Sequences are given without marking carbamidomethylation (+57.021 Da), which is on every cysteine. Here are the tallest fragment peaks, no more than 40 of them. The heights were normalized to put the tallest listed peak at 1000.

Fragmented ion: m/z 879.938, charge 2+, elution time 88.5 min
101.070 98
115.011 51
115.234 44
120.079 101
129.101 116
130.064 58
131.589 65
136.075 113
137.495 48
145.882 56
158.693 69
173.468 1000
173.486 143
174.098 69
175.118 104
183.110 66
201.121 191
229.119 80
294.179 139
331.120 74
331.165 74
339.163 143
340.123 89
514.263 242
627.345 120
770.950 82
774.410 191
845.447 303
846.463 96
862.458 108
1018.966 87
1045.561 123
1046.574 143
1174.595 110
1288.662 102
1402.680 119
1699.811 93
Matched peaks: [(294.179, "y2+"), (514.263, "y4+"), (627.345, "y5+"), (774.410, "y6+"), (845.447, "y7+"), (1045.561, "y9+"), (1174.595, "y10+"), (1288.662, "y11+"), (1402.680, "y12+"), (229.119, "b2+"), (129.101, "y1-H2O+"), (339.163, "b3-H2O+"), (201.121, "a2+"), (331.120, "int(NES)"), (101.070, "imm Q"), (120.079, "imm F"), (136.075, "imm Y")]
Suggested sequence: EVQNNESIAFLGYFK (very high)
Modified residues: none | Calculated monoisotopic mass: 1757.8625 Da | Backbone bonds with an ion: 10 of 14 | Measured neutral mass: 1757.861 Da

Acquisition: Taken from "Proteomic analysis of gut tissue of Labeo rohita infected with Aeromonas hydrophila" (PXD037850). Taxon: Labeo rohita. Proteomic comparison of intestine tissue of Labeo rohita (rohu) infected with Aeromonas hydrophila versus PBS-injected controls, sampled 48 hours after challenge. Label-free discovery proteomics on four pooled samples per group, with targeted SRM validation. Enzyme: trypsin. Spectra were acquired by HCD fragmentation; the instrument was Orbitrap Fusion.